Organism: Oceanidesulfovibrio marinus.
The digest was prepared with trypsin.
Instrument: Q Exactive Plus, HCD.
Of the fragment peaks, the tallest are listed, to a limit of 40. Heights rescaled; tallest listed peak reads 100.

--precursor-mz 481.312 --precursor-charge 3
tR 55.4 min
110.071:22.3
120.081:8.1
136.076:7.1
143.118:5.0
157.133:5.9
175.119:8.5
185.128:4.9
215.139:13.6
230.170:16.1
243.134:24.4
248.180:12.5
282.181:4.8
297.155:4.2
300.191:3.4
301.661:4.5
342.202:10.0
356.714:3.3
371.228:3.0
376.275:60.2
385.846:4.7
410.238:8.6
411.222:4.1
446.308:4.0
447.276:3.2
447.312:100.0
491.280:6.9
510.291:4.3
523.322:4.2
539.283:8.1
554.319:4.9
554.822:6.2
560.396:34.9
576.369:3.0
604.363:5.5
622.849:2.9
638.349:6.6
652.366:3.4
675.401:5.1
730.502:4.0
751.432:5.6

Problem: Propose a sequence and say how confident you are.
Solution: LEVLSVAGLLAK(+229.16) - firm

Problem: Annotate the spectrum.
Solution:
- 157.133: int. LA-CO
- 185.128: int. LA
- 215.139: a2
- 230.170: intact tag
- 243.134: b2
- 282.181: int. VLS-H2O
- 300.191: int. VLS
- 342.202: b3
- 371.228: int. LSVA
- 376.275: y1
- 447.312: y2
- 560.396: y3
- 730.502: y5
- 751.432: b8-H2O

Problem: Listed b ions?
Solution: b2 and b3.

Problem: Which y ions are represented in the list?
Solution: y1, y2, y3 and y5.

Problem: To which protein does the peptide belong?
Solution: Ribose-phosphate pyrophosphokinase (prs, A0A6P1ZM53), residues 285 to 296.

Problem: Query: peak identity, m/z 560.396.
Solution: The peak at m/z 560.396 is assigned to y3, which represents the last 3 residues (LAK), charge 1+.